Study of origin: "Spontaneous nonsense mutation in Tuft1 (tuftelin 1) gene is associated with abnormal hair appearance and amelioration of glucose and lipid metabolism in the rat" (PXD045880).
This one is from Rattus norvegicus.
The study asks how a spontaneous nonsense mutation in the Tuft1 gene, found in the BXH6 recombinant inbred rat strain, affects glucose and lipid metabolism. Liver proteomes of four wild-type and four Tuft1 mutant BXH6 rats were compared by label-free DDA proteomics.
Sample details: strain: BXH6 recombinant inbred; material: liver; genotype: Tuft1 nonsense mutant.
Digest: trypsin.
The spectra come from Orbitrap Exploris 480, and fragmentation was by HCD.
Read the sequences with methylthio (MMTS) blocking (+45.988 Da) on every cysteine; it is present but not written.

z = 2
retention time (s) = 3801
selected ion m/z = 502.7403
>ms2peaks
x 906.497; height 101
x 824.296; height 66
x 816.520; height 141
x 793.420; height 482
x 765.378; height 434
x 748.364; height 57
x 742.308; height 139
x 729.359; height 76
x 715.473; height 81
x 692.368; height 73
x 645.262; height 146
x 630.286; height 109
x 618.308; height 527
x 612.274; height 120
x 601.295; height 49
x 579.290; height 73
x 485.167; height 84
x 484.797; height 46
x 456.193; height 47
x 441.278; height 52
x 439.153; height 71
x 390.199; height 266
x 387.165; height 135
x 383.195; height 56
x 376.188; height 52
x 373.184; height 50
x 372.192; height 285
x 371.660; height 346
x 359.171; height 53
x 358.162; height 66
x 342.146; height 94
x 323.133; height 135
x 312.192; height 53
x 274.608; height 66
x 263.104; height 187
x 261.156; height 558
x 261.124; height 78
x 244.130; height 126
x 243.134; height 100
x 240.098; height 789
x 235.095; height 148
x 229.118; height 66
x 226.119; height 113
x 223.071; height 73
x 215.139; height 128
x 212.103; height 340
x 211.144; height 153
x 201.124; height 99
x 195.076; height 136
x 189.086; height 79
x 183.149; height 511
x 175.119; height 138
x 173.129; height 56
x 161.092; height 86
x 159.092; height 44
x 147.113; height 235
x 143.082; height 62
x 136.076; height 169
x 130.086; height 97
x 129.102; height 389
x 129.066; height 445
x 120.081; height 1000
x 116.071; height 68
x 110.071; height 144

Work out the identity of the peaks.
[(120.081, "immonium F"), (129.102, "y1-H2O"), (130.086, "y1-NH3"), (147.113, "y1"), (201.124, "int(DL-CO)"), (212.103, "a2"), (215.139, "int(LE-CO)"), (223.071, "b2-NH3"), (229.118, "int(DL)"), (240.098, "b2"), (243.134, "int(LE)"), (244.130, "y2-NH3"), (261.156, "y2"), (263.104, "int(FD)"), (358.162, "int(DLE)"), (359.171, "a3"), (372.192, "y3-H2O"), (376.188, "int(FDL)"), (383.195, "y6++"), (387.165, "b3"), (390.199, "y3"), (485.167, "b4-NH3"), (618.308, "y5"), (765.378, "y6")]

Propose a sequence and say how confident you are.
(pyro)-QQFDLENK
Estimated confidence: confident